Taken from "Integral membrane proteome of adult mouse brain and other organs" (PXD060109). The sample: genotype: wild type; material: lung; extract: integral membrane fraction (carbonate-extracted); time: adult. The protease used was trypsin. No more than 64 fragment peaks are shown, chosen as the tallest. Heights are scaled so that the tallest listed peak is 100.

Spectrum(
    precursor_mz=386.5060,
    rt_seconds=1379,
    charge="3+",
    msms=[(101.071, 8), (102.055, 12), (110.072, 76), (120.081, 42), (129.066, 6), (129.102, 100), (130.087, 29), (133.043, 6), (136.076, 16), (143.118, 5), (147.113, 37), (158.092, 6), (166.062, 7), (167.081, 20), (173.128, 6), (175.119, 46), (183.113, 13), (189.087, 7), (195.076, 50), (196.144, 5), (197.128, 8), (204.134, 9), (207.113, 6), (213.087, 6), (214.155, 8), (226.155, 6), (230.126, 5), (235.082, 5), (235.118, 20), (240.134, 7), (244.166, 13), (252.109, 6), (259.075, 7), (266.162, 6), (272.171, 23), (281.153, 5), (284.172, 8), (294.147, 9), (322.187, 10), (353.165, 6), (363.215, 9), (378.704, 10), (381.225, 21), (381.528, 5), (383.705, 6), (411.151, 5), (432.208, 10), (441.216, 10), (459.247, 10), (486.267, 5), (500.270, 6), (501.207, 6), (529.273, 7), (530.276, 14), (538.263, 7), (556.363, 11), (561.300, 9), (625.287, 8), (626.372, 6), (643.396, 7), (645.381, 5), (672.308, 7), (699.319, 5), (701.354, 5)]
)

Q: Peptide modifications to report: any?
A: Yes. To report: oxidation on M2.

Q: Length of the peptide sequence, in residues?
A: 9 amino acid residues.

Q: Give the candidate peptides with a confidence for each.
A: {"EM[+15.9949]DTFHPHK": "very high, 99%"}

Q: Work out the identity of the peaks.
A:
102.055: a1
110.072: imm(H)
120.081: imm(F)
129.102: y1-H2O
130.087: y1-NH3
147.113: y1
213.087: b2-CH4SO
259.075: b2-H2O
266.162: y2-H2O
284.172: y2
363.215: y3-H2O
381.225: y3
383.705: y6^2+
441.216: y7^2+
500.270: y4-H2O
501.207: int DTFH

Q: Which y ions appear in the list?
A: y1, y2, y3, y6 and y7.

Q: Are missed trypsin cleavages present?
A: Zero.

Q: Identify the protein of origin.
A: Nidogen-1 (Nid1, P10493), residues 1181 to 1189.

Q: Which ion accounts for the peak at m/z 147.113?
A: m/z 147.113 is y1: the last residue (K), charge 1+.